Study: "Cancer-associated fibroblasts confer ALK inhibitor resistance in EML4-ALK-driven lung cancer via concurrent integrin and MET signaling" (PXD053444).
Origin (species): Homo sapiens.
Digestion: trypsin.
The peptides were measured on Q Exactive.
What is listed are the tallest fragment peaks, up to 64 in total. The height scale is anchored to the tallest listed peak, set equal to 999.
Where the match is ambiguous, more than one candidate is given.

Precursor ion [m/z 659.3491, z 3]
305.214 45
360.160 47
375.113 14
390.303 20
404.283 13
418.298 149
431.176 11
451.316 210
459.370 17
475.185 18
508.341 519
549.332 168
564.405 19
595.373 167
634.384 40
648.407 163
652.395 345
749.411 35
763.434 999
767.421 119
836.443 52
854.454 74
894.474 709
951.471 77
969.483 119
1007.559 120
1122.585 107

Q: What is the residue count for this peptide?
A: Residue count: 13.

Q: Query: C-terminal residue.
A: Residue: lysine (K).

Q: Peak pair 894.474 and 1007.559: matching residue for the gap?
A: Between the peaks lies a gap of 113.085, matching leucine or isoleucine (L/I), for which the residue mass is 113.084.

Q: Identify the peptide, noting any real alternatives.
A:
1. (tmtpro)-IMVDMLDSDGSGK(tmtpro) (secure, 99%)

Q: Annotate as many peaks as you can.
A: 305.214 = intact tag, 360.160 = internal DML, 375.113 = internal DSDG, 390.303 = a1, 418.298 = b1, 431.176 = internal LDSD, 451.316 = y1, 475.185 = internal DMLD, 508.341 = y2, 595.373 = y3, 634.384 = y4-H2O, 648.407 = b3, 652.395 = y4, 749.411 = y5-H2O, 763.434 = b4, 767.421 = y5, 836.443 = y6-H2O, 854.454 = y6, 894.474 = b5, 951.471 = y7-H2O, 969.483 = y7, 1007.559 = b6, 1122.585 = b7

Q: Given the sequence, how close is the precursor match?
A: +0.2 ppm, based on a calculated m/z of 659.3490.

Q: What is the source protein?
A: Calpain-2 catalytic subunit (CAPN2, P17655), residues 579 to 591.

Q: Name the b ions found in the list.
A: b1, b3, b4, b5, b6 and b7.

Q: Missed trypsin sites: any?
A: Missed sites: 0.